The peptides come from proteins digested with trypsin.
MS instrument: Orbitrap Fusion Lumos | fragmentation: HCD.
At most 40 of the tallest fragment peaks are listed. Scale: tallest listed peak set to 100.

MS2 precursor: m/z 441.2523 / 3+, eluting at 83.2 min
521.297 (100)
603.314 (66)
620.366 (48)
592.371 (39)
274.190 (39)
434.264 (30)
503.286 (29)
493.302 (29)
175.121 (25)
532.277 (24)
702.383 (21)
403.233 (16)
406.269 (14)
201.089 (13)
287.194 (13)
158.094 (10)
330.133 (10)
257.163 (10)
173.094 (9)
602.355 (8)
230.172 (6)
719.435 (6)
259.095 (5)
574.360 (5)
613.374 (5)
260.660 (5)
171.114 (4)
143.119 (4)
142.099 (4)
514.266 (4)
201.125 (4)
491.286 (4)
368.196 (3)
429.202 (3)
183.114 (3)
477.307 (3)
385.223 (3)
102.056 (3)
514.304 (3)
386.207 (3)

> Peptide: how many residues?
It contains 10 residues.

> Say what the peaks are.
y1 175.121 | y2 274.190 | y3 403.233 | y4 532.277 | y5 603.314 | y6 702.383 | b1 287.194 | b2 434.264 | b3 521.297 | b4 620.366 | b5 719.435 | y1-NH3 158.094 | y2-NH3 257.163 | y3-H2O 385.223 | y3-NH3 386.207 | y4-H2O 514.266 | b3-H2O 503.286 | b4-H2O 602.355 | a2 406.269 | a3 493.302 | a4 592.371 | internal VA-CO 143.119 | internal VA 171.114 | internal AE-CO 173.094 | internal AE 201.089 | internal EE 259.095 | internal AEE 330.133 | internal VAEE 429.202 | imm. E 102.056 | intact tag 230.172

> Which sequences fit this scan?
[TMT6plex]-GFSVVAEEVR (firm)

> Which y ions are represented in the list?
y1, y2, y3, y4, y5 and y6.

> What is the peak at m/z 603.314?
The ion y5 gives the peak at m/z 603.314; it corresponds to the last 5 residues (AEEVR), charge 1+.

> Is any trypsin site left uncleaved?
No site was missed.